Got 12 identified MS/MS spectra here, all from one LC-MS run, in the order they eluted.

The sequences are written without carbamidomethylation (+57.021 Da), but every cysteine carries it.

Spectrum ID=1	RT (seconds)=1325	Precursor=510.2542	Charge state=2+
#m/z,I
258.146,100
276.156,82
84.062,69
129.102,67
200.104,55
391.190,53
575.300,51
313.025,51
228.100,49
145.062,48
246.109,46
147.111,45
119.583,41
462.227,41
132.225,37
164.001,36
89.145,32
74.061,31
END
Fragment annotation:
ion	m/z
imm. T	74.061
y1-H2O	129.102
b2	145.062
y1	147.111
int AQ	200.104
b3-H2O	228.100
b3	246.109
y2-H2O	258.146
y2	276.156
y4	462.227
y5	575.300
Ranking:
* SGTAQIADEK (prob. 99%)
Bonds covered: 6 of 9

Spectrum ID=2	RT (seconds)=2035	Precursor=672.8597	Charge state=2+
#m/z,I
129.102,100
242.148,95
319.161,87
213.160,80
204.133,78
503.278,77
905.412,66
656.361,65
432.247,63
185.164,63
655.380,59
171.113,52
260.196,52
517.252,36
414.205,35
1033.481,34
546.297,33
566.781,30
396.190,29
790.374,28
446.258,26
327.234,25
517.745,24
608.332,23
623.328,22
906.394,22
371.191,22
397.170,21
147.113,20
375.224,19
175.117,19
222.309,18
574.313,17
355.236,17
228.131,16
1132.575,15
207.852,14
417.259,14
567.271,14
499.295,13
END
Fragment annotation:
ion	m/z
y1	175.117
a2	185.164
b2	213.160
y3	417.259
y8++	517.252
y4	546.297
y9++	566.781
y10++	623.328
y6	790.374
y7	905.412
y8	1033.481
y9	1132.575
Ranking:
* VLVKDEDEKNR (prob. 99%)
Bonds covered: 8 of 10

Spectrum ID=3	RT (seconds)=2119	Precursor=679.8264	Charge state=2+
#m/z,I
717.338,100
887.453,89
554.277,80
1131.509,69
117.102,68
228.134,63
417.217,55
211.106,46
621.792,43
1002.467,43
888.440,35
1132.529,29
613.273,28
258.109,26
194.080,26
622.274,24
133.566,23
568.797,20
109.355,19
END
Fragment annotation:
ion	m/z
b2-NH3	211.106
b2	228.134
int QE	258.109
y3	417.217
y4	554.277
y5	717.338
y7	887.453
y8	1002.467
y9	1131.509
Ranking:
* VQEDGLYHQNR (prob. 99%)
Bonds covered: 6 of 10

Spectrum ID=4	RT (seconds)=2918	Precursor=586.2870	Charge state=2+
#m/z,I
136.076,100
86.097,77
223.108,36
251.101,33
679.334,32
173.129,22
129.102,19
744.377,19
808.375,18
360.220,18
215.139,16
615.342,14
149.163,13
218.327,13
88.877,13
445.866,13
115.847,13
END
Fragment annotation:
ion	m/z
imm. L/I	86.097
y1-H2O	129.102
imm. Y	136.076
a2	223.108
b2	251.101
y3	360.220
y6-CH4SO	615.342
y6	679.334
y7	808.375
Ranking:
* YSIEAM(ox)TNVK (prob. 90%)
Bonds covered: 4 of 9

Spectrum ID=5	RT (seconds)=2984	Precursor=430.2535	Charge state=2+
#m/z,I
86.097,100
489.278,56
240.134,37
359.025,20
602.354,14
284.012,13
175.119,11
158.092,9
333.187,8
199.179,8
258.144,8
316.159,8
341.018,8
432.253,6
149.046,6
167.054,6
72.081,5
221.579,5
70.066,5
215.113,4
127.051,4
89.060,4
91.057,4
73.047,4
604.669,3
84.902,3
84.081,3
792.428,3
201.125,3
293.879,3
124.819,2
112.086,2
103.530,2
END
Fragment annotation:
ion	m/z
imm. V	72.081
imm. L/I	86.097
imm. R-NH3	112.086
b2-H2O	127.051
y1-NH3	158.092
y1	175.119
int SL	201.125
y2-NH3	215.113
b3-H2O	240.134
b3	258.144
y3-NH3	316.159
y3	333.187
y4	432.253
y5	489.278
y6	602.354
Ranking:
* GSLIGVTGR (prob. 99%)
Bonds covered: 5 of 8

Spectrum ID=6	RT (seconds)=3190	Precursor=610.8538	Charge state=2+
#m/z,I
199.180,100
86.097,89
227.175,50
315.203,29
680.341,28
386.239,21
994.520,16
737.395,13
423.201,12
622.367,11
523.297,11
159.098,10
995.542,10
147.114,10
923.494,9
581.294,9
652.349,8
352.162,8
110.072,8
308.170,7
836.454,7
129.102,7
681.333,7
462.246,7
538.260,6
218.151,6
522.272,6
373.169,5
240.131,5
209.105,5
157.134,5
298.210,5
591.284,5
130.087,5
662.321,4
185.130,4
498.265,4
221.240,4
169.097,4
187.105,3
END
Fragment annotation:
ion	m/z
imm. L/I	86.097
imm. H	110.072
y1-H2O	129.102
y1-NH3	130.087
y1	147.114
int LA-CO	157.134
int AP	169.097
int LA	185.130
a2	199.180
int HA	209.105
y2	218.151
b2	227.175
b3	298.210
int VHA	308.170
y3	315.203
int DVH	352.162
int ASVD	373.169
y4	386.239
int DVHA	423.201
y9++	462.246
y5	523.297
y6	622.367
y7	737.395
y8	836.454
y9	923.494
y10	994.520
Ranking:
* LLASVDVHAPAK (prob. 99%)
Bonds covered: 10 of 11

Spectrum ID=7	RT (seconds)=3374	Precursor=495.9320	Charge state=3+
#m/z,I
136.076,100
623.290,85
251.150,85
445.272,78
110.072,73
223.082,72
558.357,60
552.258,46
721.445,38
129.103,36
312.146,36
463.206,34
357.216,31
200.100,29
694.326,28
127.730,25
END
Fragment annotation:
ion	m/z
imm. H	110.072
y1-H2O	129.103
imm. Y	136.076
int AQ	200.100
b6++	312.146
y3-NH3	357.216
y4	445.272
b4-H2O	463.206
b5	552.258
y5	558.357
b6	623.290
b7	694.326
Ranking:
* HQNTAAAAYLAQVK (prob. 90%)
Bonds covered: 5 of 13

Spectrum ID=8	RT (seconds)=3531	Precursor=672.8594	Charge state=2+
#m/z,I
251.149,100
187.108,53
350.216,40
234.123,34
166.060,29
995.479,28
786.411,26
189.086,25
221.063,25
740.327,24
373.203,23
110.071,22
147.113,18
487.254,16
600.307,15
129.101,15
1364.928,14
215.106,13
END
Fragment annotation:
ion	m/z
imm. H	110.071
y1-H2O	129.101
y1	147.113
b2	251.149
b3	350.216
y6	740.327
y9	995.479
Ranking:
* LHVGVVATCFNK (prob. 90%)
Bonds covered: 4 of 11

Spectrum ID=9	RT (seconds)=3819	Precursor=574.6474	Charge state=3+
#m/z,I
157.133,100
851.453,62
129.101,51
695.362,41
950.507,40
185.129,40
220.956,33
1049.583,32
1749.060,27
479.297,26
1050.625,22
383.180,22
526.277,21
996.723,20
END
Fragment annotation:
ion	m/z
y1-H2O	129.101
a2	157.133
b2	185.129
y4	479.297
y6	695.362
y8	851.453
y9	950.507
y10	1049.583
Ranking:
* ALLNNM(ox)VVGVSEGFKK (prob. 90%)
Bonds covered: 6 of 15

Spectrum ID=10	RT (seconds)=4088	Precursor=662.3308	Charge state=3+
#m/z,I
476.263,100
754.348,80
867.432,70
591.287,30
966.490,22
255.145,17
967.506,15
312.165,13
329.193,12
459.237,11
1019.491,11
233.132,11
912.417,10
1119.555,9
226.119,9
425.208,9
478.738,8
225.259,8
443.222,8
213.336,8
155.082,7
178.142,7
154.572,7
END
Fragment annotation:
ion	m/z
int GP	155.082
y2-NH3	255.145
y3-NH3	312.165
y3	329.193
b4-H2O	425.208
b4	443.222
y4-NH3	459.237
y4	476.263
y5	591.287
y6	754.348
y7	867.432
y8	966.490
b10	1019.491
Ranking:
* EANKPYSGTAVIYDFGPR (prob. 90%)
Bonds covered: 7 of 17

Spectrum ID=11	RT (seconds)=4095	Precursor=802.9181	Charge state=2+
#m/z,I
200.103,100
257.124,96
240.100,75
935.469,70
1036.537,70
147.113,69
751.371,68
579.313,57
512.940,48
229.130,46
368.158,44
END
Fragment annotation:
ion	m/z
y1	147.113
b2	200.103
int QQ-CO	229.130
int QQ	257.124
y5	579.313
y7	751.371
y9	935.469
y10	1036.537
Ranking:
* AQQQLTAIGDEFGVK (prob. 90%)
Bonds covered: 6 of 14

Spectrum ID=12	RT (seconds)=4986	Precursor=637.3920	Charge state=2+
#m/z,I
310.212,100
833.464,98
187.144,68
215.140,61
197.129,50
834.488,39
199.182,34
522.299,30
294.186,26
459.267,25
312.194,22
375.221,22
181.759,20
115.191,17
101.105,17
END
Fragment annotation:
ion	m/z
a2	187.144
b2-H2O	197.129
b2	215.140
b3-H2O	310.212
int LPT	312.194
y3	375.221
y4	522.299
y7	833.464
Ranking:
* ITILPTLFVEK (prob. 90%)
Bonds covered: 4 of 10

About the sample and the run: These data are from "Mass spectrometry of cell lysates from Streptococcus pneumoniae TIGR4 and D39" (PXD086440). Organisms in this study: Streptococcus pneumoniae TIGR4 and Streptococcus pneumoniae D39. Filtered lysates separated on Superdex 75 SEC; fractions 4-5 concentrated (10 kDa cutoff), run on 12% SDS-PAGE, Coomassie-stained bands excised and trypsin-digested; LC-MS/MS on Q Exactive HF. The digest was prepared with trypsin. Instrument = Q Exactive HF.